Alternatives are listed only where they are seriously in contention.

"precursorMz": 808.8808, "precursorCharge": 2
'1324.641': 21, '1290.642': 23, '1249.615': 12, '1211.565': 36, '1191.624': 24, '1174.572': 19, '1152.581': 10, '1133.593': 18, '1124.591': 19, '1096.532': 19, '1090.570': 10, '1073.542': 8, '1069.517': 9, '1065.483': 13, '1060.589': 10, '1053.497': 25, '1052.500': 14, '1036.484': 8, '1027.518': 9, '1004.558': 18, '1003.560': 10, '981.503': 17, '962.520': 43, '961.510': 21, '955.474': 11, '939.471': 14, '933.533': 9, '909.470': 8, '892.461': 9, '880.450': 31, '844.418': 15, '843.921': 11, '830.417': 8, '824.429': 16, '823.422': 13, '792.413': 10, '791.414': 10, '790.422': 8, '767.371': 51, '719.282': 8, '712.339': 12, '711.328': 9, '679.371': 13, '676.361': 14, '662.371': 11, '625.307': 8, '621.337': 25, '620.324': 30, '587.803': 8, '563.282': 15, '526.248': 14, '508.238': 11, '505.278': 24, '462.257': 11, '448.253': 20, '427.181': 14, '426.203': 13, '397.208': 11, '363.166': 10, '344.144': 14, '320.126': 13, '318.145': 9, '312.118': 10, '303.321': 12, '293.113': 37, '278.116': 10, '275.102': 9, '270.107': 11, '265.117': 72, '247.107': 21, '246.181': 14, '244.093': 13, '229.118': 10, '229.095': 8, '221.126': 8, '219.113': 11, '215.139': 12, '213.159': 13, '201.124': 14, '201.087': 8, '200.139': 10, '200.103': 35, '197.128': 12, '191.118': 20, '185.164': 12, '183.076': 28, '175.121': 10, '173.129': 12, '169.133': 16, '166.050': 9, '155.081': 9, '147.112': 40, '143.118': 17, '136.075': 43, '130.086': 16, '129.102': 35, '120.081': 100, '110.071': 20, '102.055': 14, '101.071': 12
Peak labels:
147.112,y1+
246.181,y2+
505.278,y4+
767.371,y6+
880.450,y7+
981.503,y8+
1096.532,y9+
1211.565,y10+
1324.641,y11+
293.113,b2+
129.102,y1-H2O+
130.086,y1-NH3+
275.102,b2-H2O+
719.282,b6-H2O+
102.055,a1+
265.117,a2+
344.144,int LDD
101.071,imm Q
120.081,imm F
136.075,imm Y
Call: EYLDDTLFDMQVK
Probability correct: 99%
Also possible: nothing close
Precursor error: +1.9 ppm | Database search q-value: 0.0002

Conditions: Protein digestion was performed with trypsin. Tandem mass spectra were obtained by HCD.